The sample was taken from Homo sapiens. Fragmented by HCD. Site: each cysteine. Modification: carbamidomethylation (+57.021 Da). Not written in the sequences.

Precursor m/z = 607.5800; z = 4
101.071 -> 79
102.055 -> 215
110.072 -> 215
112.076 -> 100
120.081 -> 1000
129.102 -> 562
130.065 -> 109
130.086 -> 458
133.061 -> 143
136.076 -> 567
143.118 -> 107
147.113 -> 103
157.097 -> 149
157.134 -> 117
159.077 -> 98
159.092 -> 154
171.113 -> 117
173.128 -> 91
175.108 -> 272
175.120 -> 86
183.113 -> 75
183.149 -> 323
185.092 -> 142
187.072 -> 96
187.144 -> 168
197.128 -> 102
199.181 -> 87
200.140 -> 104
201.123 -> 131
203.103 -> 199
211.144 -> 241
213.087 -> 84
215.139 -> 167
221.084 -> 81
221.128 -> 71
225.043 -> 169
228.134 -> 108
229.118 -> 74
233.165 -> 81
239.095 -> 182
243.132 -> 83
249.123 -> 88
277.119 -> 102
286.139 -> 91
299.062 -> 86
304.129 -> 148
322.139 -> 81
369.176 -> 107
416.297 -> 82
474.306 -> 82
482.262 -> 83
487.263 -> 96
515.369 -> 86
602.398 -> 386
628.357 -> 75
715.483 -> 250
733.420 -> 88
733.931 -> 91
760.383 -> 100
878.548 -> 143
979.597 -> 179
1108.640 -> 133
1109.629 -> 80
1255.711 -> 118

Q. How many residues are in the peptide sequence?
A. The peptide has 21 residues.

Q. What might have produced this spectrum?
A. TTTSSKNLEPLFETYLSVLRK
Certainty: 90%

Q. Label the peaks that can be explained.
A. imm(F) (120.081), imm(Y) (136.076), y1-H2O (129.102), y1-NH3 (130.086), y5 (602.398), int(PL-CO) (183.149), a2 (175.108), y6 (715.483), int(PL) (211.144), imm(E) (102.055), b2 (203.103), y8 (979.597), int(LE-CO) (215.139), y7 (878.548), b2-H2O (185.092), y9 (1108.640), int(LS) (201.123), y10 (1255.711), int(NL) (228.134), y3-NH3(2+) (200.140), y1 (147.113), int(FE) (277.119), b3-H2O (286.139), int(LS-CO) (173.128), int(FE-CO) (249.123), y12(2+) (733.420), y4 (515.369), int(LE) (243.132), y3 (416.297), y10(2+) (628.357), int(LS-H2O) (183.113)

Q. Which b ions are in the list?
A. b2.

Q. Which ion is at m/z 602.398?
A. The identity of the m/z 602.398 peak is y5: the last 5 residues (SVLRK), charge 1+.